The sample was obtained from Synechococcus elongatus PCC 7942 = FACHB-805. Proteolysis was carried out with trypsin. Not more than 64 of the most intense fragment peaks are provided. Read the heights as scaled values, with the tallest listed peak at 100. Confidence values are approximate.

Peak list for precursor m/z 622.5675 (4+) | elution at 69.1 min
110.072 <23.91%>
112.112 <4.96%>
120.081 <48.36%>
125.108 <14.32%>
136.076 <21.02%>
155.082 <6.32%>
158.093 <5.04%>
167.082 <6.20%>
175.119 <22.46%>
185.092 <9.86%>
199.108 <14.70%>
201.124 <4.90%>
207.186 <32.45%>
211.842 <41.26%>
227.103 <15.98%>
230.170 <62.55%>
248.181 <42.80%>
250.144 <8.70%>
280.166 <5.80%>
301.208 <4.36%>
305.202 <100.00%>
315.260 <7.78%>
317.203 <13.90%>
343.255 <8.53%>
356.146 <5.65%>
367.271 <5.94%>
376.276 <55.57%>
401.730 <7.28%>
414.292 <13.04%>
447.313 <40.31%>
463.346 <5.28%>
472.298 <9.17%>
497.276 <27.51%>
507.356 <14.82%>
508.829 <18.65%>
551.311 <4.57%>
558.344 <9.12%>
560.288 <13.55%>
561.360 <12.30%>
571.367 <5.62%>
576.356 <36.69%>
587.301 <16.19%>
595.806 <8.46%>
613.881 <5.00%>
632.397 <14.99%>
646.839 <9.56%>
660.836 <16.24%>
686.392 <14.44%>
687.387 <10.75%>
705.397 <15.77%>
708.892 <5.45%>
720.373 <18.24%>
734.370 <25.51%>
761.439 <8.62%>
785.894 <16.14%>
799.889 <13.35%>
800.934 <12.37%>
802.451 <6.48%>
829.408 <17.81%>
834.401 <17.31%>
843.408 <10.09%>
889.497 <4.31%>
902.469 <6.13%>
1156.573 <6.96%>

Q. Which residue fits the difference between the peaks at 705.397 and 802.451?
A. They sit 97.054 apart, and that matches proline (P) (residue mass 97.053).

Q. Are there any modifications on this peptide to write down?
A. Yes; a TMT 6/10/11-plex tag on the N-terminus and a TMT 6/10/11-plex tag on K17.

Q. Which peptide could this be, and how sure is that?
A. (tmt)-IEVDTDRDFFMSPEEAK(tmt) 99%

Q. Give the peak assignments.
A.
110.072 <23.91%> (?)
112.112 <4.96%> (?)
120.081 <48.36%> (imm F)
125.108 <14.32%> (?)
136.076 <21.02%> (?)
155.082 <6.32%> (?)
158.093 <5.04%> (?)
167.082 <6.20%> (?)
175.119 <22.46%> (?)
185.092 <9.86%> (?)
199.108 <14.70%> (?)
201.124 <4.90%> (?)
207.186 <32.45%> (?)
211.842 <41.26%> (?)
227.103 <15.98%> (?)
230.170 <62.55%> (tag ion)
248.181 <42.80%> (?)
250.144 <8.70%> (?)
280.166 <5.80%> (y3-NH3^2+)
301.208 <4.36%> (?)
305.202 <100.00%> (?)
315.260 <7.78%> (a1)
317.203 <13.90%> (?)
343.255 <8.53%> (b1)
356.146 <5.65%> (PEE internal)
367.271 <5.94%> (?)
376.276 <55.57%> (y1)
401.730 <7.28%> (y5^2+)
414.292 <13.04%> (?)
447.313 <40.31%> (y2)
463.346 <5.28%> (?)
472.298 <9.17%> (b2)
497.276 <27.51%> (?)
507.356 <14.82%> (?)
508.829 <18.65%> (?)
551.311 <4.57%> (?)
558.344 <9.12%> (y3-H2O)
560.288 <13.55%> (?)
561.360 <12.30%> (?)
571.367 <5.62%> (b3)
576.356 <36.69%> (y3)
587.301 <16.19%> (b8^2+)
595.806 <8.46%> (?)
613.881 <5.00%> (?)
632.397 <14.99%> (?)
646.839 <9.56%> (?)
660.836 <16.24%> (b9^2+)
686.392 <14.44%> (b4)
687.387 <10.75%> (y4-H2O)
705.397 <15.77%> (y4)
708.892 <5.45%> (?)
720.373 <18.24%> (?)
734.370 <25.51%> (b10^2+)
761.439 <8.62%> (?)
785.894 <16.14%> (?)
799.889 <13.35%> (b11^2+)
800.934 <12.37%> (?)
802.451 <6.48%> (y5)
829.408 <17.81%> (?)
834.401 <17.31%> (b12-H2O^2+)
843.408 <10.09%> (b12^2+)
889.497 <4.31%> (?)
902.469 <6.13%> (b6)
1156.573 <6.96%> (b8-NH3)

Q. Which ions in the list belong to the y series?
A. y1, y2, y3, y4 and y5.

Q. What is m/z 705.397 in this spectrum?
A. The signal at m/z 705.397 is annotated y4: the last 4 residues (EEAK), charge 1+.